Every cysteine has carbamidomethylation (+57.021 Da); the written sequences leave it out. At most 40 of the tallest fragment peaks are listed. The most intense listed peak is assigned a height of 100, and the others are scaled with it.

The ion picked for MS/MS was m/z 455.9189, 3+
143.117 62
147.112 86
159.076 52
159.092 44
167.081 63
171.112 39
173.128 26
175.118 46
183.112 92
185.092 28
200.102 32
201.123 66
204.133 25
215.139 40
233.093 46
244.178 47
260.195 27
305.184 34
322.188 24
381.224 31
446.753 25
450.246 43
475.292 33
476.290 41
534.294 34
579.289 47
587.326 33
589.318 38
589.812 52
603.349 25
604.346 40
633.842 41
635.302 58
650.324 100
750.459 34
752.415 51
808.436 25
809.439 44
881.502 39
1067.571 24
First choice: VAQWMIQKPHK
Est. probability: 0.99
Mods: none; Calculated monoisotopic mass: 1364.7387 Da; Error: -2.8 ppm; Cleavages seen: 7 of 10; Measured neutral mass: 1364.735 Da
Peaks accounted for:
| m/z | ion |
|---|---|
| 147.112 | y1 |
| 143.117 | a2 |
| 589.812 | y9-NH3++ |
| 159.092 | imm(W) |
| 450.246 | precursor-NH3+++ |
| 633.842 | y10++ |
| 881.502 | y7 |
| 171.112 | b2 |
| 750.459 | y6 |
| 534.294 | y8++ |
| 381.224 | y3 |
| 1067.571 | y8 |

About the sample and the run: organism=Cricetulus griseus. The study asks how lowering culture temperature changes the proteome of a monoclonal antibody-producing CHO-K1 cell line. Shake-flask cultures were grown at 37 °C, and after 48 h some flasks were shifted to 31 °C while the others stayed at 37 °C. Cells were sampled for label-free LC-MS/MS proteomics. Cells were lysed in RIPA buffer with sonication, then digested with trypsin by semi-automated SP3. Peptides were separated by nano C18 reversed-phase LC with a 150 min gradient and analysed by Orbitrap DDA (top 20 HCD) in positive mode. Conditions of this sample: strain: CHO-K1 (monoclonal antibody producing); material: cells; medium: SFM-II; treatment: temperature shift to 31 °C. For digestion, trypsin was used. Acquisition: HCD on Orbitrap Eclipse.